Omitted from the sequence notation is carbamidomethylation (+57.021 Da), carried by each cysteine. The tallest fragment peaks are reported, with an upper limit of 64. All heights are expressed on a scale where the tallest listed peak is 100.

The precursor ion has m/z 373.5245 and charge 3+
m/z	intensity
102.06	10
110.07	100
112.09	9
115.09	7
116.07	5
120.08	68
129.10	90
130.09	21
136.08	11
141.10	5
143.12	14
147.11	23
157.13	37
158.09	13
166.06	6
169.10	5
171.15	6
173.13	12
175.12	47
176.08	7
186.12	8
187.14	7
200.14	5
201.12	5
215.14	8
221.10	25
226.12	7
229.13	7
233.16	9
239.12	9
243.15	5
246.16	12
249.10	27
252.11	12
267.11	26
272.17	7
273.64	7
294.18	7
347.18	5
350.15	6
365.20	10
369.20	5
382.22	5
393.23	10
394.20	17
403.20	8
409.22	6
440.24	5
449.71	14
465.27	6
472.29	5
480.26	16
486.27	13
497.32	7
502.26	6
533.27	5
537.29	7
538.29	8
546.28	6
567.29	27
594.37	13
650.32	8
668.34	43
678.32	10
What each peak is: Imm-E = 102.06 | Imm-H = 110.07 | Imm-R-NH3 = 112.09 | Imm-F = 120.08 | a2 = 157.13 | y1-NH3 = 158.09 | y1 = 175.12 | internal HT-H2O = 221.10 | b4^2+ = 226.12 | y2-NH3 = 229.13 | internal HT = 239.12 | y2 = 246.16 | internal EH-H2O = 249.10 | internal EH = 267.11 | y3 = 393.23 | y7-H2O^2+ = 394.20 | y7^2+ = 403.20 | y4 = 480.26 | y5 = 567.29 | y6 = 668.34
Shortlist:
1. ALEHTSSFAR, 0.99
Calculated mass: 1117.5516 Da
Precursor error: +0.0 ppm
Cleavages seen: 7 of 9
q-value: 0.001
Source protein: Citrate synthase, mitochondrial (cit-1, P34085)
Residues: 179-188
Observed mass: 1117.552 Da
Order taken from the database: A1-E3

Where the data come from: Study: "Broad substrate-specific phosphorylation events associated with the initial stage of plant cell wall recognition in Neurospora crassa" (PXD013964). This one is from Neurospora crassa. Experimental condition: strain: FGSC 2489; genotype: wild type; medium: Vogel's salts, pre-grown on 2% sucrose; treatment: D-xylose; dose: 2 mM; time: 2 minute. Proteolysis: trypsin. Acquisition instrument: Q Exactive.